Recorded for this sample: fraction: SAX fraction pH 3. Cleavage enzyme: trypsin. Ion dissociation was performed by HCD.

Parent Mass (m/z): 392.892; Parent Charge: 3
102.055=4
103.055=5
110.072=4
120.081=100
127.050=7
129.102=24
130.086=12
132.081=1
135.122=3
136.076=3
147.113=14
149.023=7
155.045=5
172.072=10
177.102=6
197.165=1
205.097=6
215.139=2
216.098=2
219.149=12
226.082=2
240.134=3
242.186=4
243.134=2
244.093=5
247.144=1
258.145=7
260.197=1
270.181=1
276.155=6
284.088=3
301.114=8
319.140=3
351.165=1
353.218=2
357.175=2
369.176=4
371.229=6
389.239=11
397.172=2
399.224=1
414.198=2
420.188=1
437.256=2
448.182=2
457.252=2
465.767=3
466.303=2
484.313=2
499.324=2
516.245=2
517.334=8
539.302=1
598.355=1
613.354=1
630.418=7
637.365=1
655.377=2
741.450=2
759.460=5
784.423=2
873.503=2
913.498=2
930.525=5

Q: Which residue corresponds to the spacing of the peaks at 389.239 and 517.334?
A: The residue matching the gap of 128.095 is lysine (K), residue mass 128.095.

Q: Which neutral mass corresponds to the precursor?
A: Applying (m/z − 1.00728) × 3 yields 1175.654 Da.

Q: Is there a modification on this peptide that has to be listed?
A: None to report.

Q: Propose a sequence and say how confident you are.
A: VFGNEIKLEK
ID confidence: almost certain

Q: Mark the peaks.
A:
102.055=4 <E immonium>
103.055=5 <unassigned>
110.072=4 <unassigned>
120.081=100 <F immonium>
127.050=7 <unassigned>
129.102=24 <y1-H2O>
130.086=12 <y1-NH3>
132.081=1 <unassigned>
135.122=3 <unassigned>
136.076=3 <unassigned>
147.113=14 <y1>
149.023=7 <unassigned>
155.045=5 <unassigned>
172.072=10 <int GN>
177.102=6 <int FG-CO>
197.165=1 <unassigned>
205.097=6 <int FG>
215.139=2 <int EI-CO>
216.098=2 <int NE-CO>
219.149=12 <a2>
226.082=2 <int NE-H2O>
240.134=3 <unassigned>
242.186=4 <int IK>
243.134=2 <int EI>
244.093=5 <int NE>
247.144=1 <b2>
258.145=7 <y2-H2O>
260.197=1 <unassigned>
270.181=1 <unassigned>
276.155=6 <y2>
284.088=3 <unassigned>
301.114=8 <int GNE>
319.140=3 <int FGN>
351.165=1 <unassigned>
353.218=2 <unassigned>
357.175=2 <int NEI>
369.176=4 <unassigned>
371.229=6 <y3-H2O>
389.239=11 <y3>
397.172=2 <unassigned>
399.224=1 <unassigned>
414.198=2 <int GNEI>
420.188=1 <unassigned>
437.256=2 <y7(2+)>
448.182=2 <int FGNE>
457.252=2 <y8-NH3(2+)>
465.767=3 <y8(2+)>
466.303=2 <unassigned>
484.313=2 <int EIKL>
499.324=2 <y4-H2O>
516.245=2 <unassigned>
517.334=8 <y4>
539.302=1 <y9(2+)>
598.355=1 <unassigned>
613.354=1 <unassigned>
630.418=7 <y5>
637.365=1 <unassigned>
655.377=2 <unassigned>
741.450=2 <y6-H2O>
759.460=5 <y6>
784.423=2 <unassigned>
873.503=2 <y7>
913.498=2 <y8-NH3>
930.525=5 <y8>

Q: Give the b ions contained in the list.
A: b2.

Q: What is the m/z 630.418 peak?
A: The ion at m/z 630.418 is y5, corresponding to the last 5 residues (IKLEK), charge 1+.

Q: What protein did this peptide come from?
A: Nucleolin (Ncl, P09405), residues 373 to 382.